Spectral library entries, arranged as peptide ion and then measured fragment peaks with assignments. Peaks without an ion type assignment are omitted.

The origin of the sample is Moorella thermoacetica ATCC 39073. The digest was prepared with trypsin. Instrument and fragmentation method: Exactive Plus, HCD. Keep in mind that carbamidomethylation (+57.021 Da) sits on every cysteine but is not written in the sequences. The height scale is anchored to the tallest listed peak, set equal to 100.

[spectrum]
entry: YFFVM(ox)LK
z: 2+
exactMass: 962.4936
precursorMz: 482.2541
Mass,Height [%],Annotation
72.08,33.4,V immonium
84.08,15.4,K-NH3 immonium
86.10,100.0,L/I immonium
104.05,8.1,M immonium
120.08,48.1,F immonium
129.10,19.9,y1-H2O
130.09,5.1,y1-NH3
136.08,90.6,Y immonium
147.11,9.6,y1
219.15,2.3,internal FV-CO
247.11,2.6,internal VM(ox)
247.14,2.5,internal FV
260.20,5.2,y2
267.15,2.5,internal FF-CO
283.14,39.2,a2
295.14,2.6,internal FF
311.14,4.9,b2
343.23,5.8,y3-CH4SO
394.18,8.3,internal FVM(ox)
407.23,7.0,y3
442.30,3.7,y4-CH4SO
506.30,4.9,y4
589.37,16.8,y5-CH4SO
653.37,16.3,y5
736.44,5.3,y6-CH4SO
Match confidence: confident, 99%

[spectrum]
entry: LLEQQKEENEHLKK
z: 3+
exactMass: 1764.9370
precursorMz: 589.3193
Mass,Height [%],Annotation
129.10,39.5,y1-H2O
130.09,10.6,y1-NH3
147.11,13.0,y1
199.18,100.0,a2
215.14,6.3,internal LE-CO
227.18,32.9,b2
240.10,13.4,internal EQ-H2O
242.19,5.9,internal LK
243.13,6.1,internal LE
251.15,6.0,internal HL
257.12,3.7,internal QQ
257.16,3.0,internal QK
257.20,5.5,y2-H2O
258.11,6.7,internal EQ
275.21,21.6,y2
356.22,1.9,b3
368.15,6.5,internal EQQ-H2O
379.25,1.9,internal HLK
386.17,2.0,internal EQQ
388.29,8.0,y3
525.35,12.3,y4
551.63,7.7,y13+++
577.81,5.9,y9++
583.65,3.2,precursor-NH3+++
632.83,7.2,y10-H2O++
633.33,11.8,y10-NH3++
641.84,5.5,y10++
654.39,3.4,y5
696.86,15.1,y11-H2O++
697.36,34.2,y11-NH3++
705.87,7.2,y11++
761.39,37.1,y12-H2O++
768.44,9.0,y6
770.39,51.1,y12++
817.93,5.3,y13-H2O++
818.43,9.2,y13-NH3++
826.93,37.3,y13++
897.47,9.4,y7
1008.52,6.0,y8-H2O
1009.50,3.7,y8-NH3
1026.52,16.8,y8
1154.61,10.1,y9
Match confidence: confident, 99%

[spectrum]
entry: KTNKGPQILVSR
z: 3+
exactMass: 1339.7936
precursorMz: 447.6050
Mass,Height [%],Annotation
101.07,13.4,Q immonium
158.09,14.6,y1-NH3
175.12,69.9,y1
245.12,12.8,y2-NH3
262.15,22.5,y2
344.19,13.3,b3
361.22,61.2,y3
369.20,11.2,b7-NH3++
406.75,10.3,y7++
441.93,31.3,precursor-NH3+++
474.30,100.0,y4
499.31,27.6,y9++
556.33,16.4,y10++
587.39,50.9,y5
606.86,37.7,y11++
698.42,12.3,y6-NH3
715.45,12.9,y6
812.50,38.4,y7
869.52,77.2,y8
Match confidence: confident, 99%